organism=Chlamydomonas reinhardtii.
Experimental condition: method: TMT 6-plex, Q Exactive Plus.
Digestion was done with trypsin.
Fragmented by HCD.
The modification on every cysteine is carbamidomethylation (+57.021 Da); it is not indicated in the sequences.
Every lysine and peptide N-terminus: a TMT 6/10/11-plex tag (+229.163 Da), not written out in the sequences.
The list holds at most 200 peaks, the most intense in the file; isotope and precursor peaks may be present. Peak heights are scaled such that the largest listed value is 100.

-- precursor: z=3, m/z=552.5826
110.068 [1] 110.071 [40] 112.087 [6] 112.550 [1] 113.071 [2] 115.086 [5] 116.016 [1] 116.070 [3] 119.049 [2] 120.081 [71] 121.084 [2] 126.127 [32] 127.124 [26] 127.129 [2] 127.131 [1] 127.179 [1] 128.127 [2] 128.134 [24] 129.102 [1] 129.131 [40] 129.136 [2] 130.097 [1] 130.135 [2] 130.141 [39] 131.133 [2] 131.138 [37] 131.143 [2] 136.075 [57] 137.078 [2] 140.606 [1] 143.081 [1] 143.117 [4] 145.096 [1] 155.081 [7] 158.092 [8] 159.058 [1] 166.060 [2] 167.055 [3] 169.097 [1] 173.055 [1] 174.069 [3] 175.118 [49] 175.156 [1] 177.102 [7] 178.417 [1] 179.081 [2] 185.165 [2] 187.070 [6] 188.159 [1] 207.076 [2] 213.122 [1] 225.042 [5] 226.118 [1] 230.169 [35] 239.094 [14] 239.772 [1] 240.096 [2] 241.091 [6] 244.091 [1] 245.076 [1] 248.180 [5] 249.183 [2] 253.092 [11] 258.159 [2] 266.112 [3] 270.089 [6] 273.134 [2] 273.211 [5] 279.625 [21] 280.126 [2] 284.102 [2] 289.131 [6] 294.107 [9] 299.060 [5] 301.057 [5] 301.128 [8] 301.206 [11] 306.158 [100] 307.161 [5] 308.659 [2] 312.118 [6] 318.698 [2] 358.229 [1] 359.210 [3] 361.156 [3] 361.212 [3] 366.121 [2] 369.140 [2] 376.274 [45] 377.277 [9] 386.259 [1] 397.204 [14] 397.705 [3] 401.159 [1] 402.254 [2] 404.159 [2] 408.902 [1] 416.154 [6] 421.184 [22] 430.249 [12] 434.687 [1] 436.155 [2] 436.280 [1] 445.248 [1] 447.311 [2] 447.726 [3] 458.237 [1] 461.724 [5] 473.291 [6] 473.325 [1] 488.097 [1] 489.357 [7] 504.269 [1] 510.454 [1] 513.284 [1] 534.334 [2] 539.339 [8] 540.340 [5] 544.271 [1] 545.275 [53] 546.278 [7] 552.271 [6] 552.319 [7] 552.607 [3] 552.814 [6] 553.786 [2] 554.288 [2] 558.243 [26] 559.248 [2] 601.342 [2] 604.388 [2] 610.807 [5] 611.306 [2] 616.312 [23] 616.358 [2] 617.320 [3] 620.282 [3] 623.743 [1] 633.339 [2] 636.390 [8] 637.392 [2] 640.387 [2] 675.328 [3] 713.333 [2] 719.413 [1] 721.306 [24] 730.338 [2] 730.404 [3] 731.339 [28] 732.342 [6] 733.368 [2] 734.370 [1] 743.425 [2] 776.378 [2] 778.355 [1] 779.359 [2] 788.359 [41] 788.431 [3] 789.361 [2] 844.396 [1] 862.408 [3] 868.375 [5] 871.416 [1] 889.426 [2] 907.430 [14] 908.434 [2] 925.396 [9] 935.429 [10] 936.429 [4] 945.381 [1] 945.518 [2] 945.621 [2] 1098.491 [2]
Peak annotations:
175.118,y1+
306.158,y2+
421.184,y3+
558.243,y4+
279.625,y4++
721.306,y5+
361.156,y5++
868.375,y6+
434.687,y6++
925.396,y7+
301.206,b1+
430.249,b2+
545.275,b3+
616.312,b4+
731.339,b5+
788.359,b6+
935.429,b7+
1098.491,b8+
158.092,y1-NH3+
289.131,y2-NH3+
404.159,y3-NH3+
713.333,b5-H2O+
273.211,a1+
402.254,a2+
907.430,a7+
173.055,internal DG
187.070,internal DA
244.091,internal ADG
245.076,internal ED
253.092,internal HD
273.134,internal YH-CO
301.128,internal YH
416.154,internal YHD
110.071,immonium H
112.087,immonium R-NH3
120.081,immonium F
136.075,immonium Y
230.169,tag ion
126.127,reporter ion
127.124,reporter ion
127.129,reporter ion
127.131,reporter ion
128.127,reporter ion
128.134,reporter ion
129.131,reporter ion
129.136,reporter ion
130.135,reporter ion
130.141,reporter ion
131.133,reporter ion
131.138,reporter ion
131.143,reporter ion
121.084,immonium F 13C
137.078,immonium Y 13C
280.126,y4++ 13C
307.161,y2+ 13C
546.278,b3+ 13C
559.248,y4+ 13C
617.320,b4+ 13C
732.342,b5+ 13C
789.361,b6+ 13C
908.434,a7+ 13C
936.429,b7+ 13C
Possible peptides:
1. AEDADGFYHDMR (99%)
Molecular formula: C68[13C]4H103N18[15N]O24S
Theoretical neutral mass: 1654.7249 Da
Precursor error: +0.7 ppm
Share of listed intensity explained: 72%
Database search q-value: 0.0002
Protein: EML-like second beta-propeller domain-containing protein (CHLRE_06g303400v5, A0A2K3DR49)
Location: 834-845
Taxon: Chlamydomonas reinhardtii
Neutral mass: 1654.726 Da
Residues the ladder does not order: none